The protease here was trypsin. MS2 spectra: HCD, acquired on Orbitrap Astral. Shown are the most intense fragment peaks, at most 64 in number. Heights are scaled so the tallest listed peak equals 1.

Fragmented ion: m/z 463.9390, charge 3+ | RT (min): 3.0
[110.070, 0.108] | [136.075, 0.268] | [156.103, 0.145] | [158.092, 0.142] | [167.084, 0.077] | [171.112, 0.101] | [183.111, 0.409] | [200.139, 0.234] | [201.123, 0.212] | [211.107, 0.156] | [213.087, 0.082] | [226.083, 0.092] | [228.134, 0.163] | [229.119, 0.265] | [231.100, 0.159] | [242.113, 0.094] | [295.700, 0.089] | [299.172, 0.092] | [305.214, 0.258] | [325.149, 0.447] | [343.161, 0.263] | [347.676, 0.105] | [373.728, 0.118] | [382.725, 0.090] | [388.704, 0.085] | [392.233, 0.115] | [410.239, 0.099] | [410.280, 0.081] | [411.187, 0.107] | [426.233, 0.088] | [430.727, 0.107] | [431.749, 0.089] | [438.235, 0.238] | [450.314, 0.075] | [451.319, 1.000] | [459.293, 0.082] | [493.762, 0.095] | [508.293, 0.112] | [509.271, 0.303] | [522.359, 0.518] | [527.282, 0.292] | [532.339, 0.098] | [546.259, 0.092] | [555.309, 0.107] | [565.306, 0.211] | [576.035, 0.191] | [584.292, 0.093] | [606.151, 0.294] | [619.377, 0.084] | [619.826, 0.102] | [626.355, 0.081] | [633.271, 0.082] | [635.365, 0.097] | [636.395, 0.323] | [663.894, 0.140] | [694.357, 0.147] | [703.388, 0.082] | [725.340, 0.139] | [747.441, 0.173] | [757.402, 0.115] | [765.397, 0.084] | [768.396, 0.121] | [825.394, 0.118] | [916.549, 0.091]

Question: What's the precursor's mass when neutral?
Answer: 1388.795 Da, where the mass equals 3 times (m/z − 1.00728).

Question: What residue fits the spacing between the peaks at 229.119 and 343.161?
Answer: The residue matching the gap of 114.042 is asparagine (N), residue mass 114.043.

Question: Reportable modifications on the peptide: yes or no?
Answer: Yes, it bears a TMTpro tag on K10.

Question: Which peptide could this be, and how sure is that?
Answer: EVNLAVQNAK(tmtpro)
Confidence: 99%

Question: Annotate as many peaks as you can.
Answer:
m/z 171.11: int AV
m/z 200.14: int NL-CO
m/z 201.12: a2
m/z 211.11: b2-H2O
m/z 228.13: int NL
m/z 229.12: b2
m/z 299.17: int NLA
m/z 305.21: intact tag
m/z 325.15: b3-H2O
m/z 343.16: b3
m/z 382.73: y4++
m/z 438.24: b4-H2O
m/z 451.32: y1
m/z 509.27: b5-H2O
m/z 522.36: y2
m/z 527.28: b5
m/z 619.38: y3-NH3
m/z 626.36: b6
m/z 636.40: y3
m/z 747.44: y4-NH3

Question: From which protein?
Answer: 4-trimethylaminobutyraldehyde dehydrogenase (ALDH9A1, P49189), residues 50 to 59.

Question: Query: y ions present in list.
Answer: y1, y2, y3 and y4.

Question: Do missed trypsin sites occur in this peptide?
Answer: Missed sites: 0.

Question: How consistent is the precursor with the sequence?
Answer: The expected m/z is 463.9389, making the error +0.3 ppm.